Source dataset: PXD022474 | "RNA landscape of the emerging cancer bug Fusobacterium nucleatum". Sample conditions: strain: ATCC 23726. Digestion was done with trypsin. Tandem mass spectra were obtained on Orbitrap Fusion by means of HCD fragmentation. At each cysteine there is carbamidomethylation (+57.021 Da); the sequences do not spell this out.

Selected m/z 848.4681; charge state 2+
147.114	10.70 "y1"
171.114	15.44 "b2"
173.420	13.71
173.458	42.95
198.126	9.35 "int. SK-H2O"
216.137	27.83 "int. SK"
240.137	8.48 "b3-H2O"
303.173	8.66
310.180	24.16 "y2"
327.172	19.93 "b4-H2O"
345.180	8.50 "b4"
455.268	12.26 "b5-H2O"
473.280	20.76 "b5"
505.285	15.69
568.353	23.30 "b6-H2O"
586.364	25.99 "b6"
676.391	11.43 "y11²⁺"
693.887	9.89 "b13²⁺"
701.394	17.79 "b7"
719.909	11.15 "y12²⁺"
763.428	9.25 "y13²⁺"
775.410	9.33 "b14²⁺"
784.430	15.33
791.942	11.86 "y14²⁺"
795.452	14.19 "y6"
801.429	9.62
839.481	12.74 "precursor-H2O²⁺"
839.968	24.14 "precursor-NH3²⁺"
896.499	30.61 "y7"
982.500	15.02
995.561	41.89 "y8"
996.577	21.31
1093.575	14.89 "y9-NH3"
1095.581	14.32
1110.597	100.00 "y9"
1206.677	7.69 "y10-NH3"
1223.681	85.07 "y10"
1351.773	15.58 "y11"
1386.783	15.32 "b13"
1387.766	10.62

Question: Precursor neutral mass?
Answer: First m/z − 1.00728, then × 2: 1694.922 Da.

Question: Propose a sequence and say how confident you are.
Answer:
#1 LGSSKIDVTSRLEYK	0.99

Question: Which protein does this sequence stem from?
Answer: Major outer membrane protein (HMPREF0397_1003, D5RCR8), residues 142 to 156.

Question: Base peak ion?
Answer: That's y9 at m/z 1110.597, in other words the last 9 residues (DVTSRLEYK), charge 1+.

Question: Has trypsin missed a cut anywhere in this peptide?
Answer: Total missed: 2 (after K5 and R11).

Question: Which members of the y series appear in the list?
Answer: y1, y2, y6, y7, y8, y9, y10, y11, y12, y13 and y14.